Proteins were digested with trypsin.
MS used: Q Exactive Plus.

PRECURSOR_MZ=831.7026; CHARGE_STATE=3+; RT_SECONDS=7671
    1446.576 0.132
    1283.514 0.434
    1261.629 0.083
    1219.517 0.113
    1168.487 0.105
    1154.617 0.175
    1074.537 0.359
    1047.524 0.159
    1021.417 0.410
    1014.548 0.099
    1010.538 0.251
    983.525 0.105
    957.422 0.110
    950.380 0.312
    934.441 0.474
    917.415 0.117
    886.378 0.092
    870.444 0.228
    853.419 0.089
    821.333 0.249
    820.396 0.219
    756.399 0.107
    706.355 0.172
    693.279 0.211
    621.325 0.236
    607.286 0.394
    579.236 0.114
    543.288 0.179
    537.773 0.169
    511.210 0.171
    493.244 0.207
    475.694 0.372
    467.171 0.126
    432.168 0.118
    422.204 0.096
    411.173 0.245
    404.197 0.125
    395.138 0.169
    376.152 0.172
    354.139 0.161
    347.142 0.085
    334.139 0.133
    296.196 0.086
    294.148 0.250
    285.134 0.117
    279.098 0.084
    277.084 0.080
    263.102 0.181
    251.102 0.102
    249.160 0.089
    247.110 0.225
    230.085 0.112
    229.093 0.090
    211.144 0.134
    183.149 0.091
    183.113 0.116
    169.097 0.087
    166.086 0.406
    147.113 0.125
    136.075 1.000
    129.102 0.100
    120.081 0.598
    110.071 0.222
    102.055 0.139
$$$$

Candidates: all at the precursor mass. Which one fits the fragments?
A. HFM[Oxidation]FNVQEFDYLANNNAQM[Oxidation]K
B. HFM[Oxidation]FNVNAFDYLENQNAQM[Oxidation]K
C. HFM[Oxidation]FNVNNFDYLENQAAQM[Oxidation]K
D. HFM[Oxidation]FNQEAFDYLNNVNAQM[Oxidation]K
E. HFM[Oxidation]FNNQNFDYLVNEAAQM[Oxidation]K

Option: D; peptide: HFM[Oxidation]FNQEAFDYLNNVNAQM[Oxidation]K. The number of matched b and y ions is 10 for A, 10 for B, 9 for C, 23 for D and 9 for E.

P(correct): 0.99
Marked peaks: imm. E = 102.06; imm. H = 110.07; imm. F = 120.08; y1-H2O = 129.10; imm. Y = 136.08; y1 = 147.11; internal-NN = 229.09; internal-DY-CO = 251.10; internal-FD = 263.10; internal-DY = 279.10; b2 = 285.13; y2 = 294.15; internal-AFD = 334.14; b5++ = 347.14; y3-H2O = 404.20; b6++ = 411.17; y3 = 422.20; b3 = 432.17; b7++ = 475.69; y4 = 493.24; b8++ = 511.21; y5-CH4SO = 543.29; b4 = 579.24; y5 = 607.29; b5 = 693.28; y6 = 706.36; y7-CH4SO = 756.40; y7 = 820.40; b6 = 821.33; y8-CH4SO = 870.44; b7-CH4SO = 886.38; y8-NH3 = 917.42; y8 = 934.44; b7 = 950.38; b8-CH4SO = 957.42; y9-CH4SO = 983.53; b8 = 1021.42; y9 = 1047.52; b9 = 1168.49; b10-CH4SO = 1219.52; b10 = 1283.51; b11 = 1446.58